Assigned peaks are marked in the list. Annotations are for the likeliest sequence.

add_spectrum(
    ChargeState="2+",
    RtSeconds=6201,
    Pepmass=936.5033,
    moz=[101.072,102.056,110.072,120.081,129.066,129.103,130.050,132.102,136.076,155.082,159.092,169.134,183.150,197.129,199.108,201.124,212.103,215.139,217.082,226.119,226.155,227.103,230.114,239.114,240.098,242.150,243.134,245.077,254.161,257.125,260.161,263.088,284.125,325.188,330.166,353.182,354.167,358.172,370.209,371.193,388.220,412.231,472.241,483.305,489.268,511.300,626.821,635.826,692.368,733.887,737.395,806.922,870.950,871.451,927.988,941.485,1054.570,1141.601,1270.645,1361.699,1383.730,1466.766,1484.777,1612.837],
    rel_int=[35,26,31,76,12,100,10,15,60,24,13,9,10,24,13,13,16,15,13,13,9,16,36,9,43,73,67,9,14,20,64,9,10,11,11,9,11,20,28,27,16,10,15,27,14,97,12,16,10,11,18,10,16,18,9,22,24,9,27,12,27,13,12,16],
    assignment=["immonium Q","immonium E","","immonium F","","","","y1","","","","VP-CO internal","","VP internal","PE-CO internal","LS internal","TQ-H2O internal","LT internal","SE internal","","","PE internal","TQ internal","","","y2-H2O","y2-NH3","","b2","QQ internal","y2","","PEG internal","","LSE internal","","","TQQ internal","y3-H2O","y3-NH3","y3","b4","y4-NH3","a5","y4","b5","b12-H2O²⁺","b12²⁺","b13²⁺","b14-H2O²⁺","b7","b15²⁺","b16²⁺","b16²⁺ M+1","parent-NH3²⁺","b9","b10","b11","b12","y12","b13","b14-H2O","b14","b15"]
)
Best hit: PRASVPEGFLSELTQQL - 99%
Modified residues: none
Chemical formula: C83H134N22O27
Theoretical neutral mass: 1870.9789 Da
Precursor mass error: +7.0 ppm
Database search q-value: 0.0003
Protein match: Macrophage migration inhibitory factor (Mif, P34884)
Precursor neutral mass: 1870.992 Da

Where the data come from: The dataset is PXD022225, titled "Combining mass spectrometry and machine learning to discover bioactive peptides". Organism: Mus musculus. The sample: material: brain; strain: C57BL/KS; genotype: Lepr db/+; health: lean control; time: age 15 weeks. The peptides were analyzed without enzymatic digestion. Peptide fragmentation: HCD.